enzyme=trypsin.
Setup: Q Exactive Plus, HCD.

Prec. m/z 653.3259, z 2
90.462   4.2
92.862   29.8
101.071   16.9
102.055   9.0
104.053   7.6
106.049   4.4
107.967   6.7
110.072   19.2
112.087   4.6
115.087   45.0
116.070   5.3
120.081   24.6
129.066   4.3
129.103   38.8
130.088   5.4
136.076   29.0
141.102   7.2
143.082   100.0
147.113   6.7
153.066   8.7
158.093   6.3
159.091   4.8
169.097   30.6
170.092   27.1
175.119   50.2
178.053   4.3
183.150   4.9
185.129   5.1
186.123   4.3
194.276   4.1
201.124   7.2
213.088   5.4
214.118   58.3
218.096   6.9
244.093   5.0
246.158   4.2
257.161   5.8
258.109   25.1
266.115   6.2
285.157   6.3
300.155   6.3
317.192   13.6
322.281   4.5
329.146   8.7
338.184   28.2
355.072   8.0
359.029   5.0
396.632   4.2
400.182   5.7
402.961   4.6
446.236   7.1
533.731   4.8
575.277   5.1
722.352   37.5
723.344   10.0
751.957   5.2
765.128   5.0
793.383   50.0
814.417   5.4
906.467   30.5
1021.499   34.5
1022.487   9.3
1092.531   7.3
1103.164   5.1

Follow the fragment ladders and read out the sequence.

For the precursor at m/z 653.3259 in charge state 2+, the neutral mass is 1304.637 Da.

Series: y; read from: C-terminus; start: water plus a proton (19.018):
y1 175.119: +156.101 = R
y2 246.158: +71.039 = A
y3 317.192: +71.034 = A
y4 446.236: +129.044 = E
y5 575.277: +129.041 = E
y6 722.352: +147.075 = F
y7 793.383: +71.031 = A
y8 906.467: +113.084 = L/I
y9 1021.499: +115.032 = D
y10 1092.531: +71.032 = A
Final y -> MH+: 213.11 = maybe G + R, or N + V; order not shown

b series | from N-terminus | start H+ (1.007):
b2 143.082: +142.075 = perhaps A + A
b3 214.118: +71.036 = A
b4 285.157: +71.039 = A
b5 400.182: +115.025 = D

Combined: [gap 142.075]AADLAFEEAAR. These steps give only the mass of each gap. I and L are not distinguished.

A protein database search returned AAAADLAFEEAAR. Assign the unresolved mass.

AA weighs 142.074, for the gap of 142.075.
The peptide's calculated mass is 1304.636 Da.

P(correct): 0.99
Peak assignments:
175.119,y1+
246.158,y2+
317.192,y3+
446.236,y4+
575.277,y5+
722.352,y6+
793.383,y7+
906.467,y8+
1021.499,y9+
1092.531,y10+
143.082,b2+
214.118,b3+
285.157,b4+
400.182,b5+
158.093,y1-NH3+
115.087,a2+
186.123,a3+
257.161,a4+
185.129,int(LA)
258.109,int(AAD)
300.155,int(ADL)
329.146,int(AAAD)
102.055,immonium E
112.087,immonium R-NH3
120.081,immonium F